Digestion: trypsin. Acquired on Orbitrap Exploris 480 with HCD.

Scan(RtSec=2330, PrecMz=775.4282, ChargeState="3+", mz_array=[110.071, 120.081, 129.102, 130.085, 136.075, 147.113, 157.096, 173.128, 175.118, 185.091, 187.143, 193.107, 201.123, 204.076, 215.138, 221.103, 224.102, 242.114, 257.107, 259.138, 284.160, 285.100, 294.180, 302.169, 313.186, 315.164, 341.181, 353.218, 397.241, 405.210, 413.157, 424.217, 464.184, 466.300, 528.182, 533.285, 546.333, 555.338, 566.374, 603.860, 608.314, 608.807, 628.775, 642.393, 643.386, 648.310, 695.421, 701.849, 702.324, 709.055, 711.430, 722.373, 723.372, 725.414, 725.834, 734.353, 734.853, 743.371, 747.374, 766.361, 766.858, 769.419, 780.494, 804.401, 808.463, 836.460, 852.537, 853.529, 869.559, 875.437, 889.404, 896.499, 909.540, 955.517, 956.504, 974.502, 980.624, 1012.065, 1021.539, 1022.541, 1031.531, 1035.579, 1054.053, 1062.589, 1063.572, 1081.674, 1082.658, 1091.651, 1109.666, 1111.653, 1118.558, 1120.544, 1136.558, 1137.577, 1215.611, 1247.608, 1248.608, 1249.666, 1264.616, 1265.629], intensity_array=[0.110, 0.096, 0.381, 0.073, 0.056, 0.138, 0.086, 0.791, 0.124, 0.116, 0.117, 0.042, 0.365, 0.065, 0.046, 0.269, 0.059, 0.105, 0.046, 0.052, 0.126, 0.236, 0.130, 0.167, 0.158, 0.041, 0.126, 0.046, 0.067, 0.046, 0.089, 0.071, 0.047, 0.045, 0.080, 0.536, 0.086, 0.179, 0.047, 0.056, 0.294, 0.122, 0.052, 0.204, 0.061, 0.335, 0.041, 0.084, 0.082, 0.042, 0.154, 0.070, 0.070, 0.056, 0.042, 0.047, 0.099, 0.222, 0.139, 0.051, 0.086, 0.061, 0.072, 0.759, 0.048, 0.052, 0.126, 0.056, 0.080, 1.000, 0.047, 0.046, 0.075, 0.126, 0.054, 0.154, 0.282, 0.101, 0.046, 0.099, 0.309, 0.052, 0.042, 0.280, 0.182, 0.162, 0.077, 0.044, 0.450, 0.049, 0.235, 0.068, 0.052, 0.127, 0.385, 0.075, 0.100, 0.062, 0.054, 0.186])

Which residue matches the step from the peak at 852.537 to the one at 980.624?
The residue mass of lysine (K) is 128.095, which matches the gap of 128.087.

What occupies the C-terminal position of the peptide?
Residue: arginine (R).

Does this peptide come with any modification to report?
Modifications to report: none.

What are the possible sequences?
SLTLARPLKEPSGVAGVDGMLGR (99%)

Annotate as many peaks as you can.
y1	175.118
y5	533.285
y6	648.310
y7	747.374
y8	804.401
y9	875.437
y10	974.502
y11	1031.531
y12	1118.558
y13	1215.611
y13++	608.314
y19++	955.517
y20++	1012.065
y21++	1062.589
b2	201.123
b3	302.169
b6	642.393
b8	852.537
b9	980.624
b10	1109.666
b10++	555.338
b11++	603.860
b14++	725.414
b18++	896.499
y10-H2O	956.504
y21-NH3++	1054.053
b3-H2O	284.160
b4-H2O	397.241
b6-NH3++	313.186
b10-H2O	1091.651
b10-H2O++	546.333
a2	173.128
a10	1081.674
precursor-H2O+++	769.419
int GV-CO	129.102
int GV	157.096
int PS	185.091
int LT-CO	187.143
int LT	215.138
int PSG-H2O	224.102
int PSG	242.114
int SGVA	315.164
int PSGV	341.181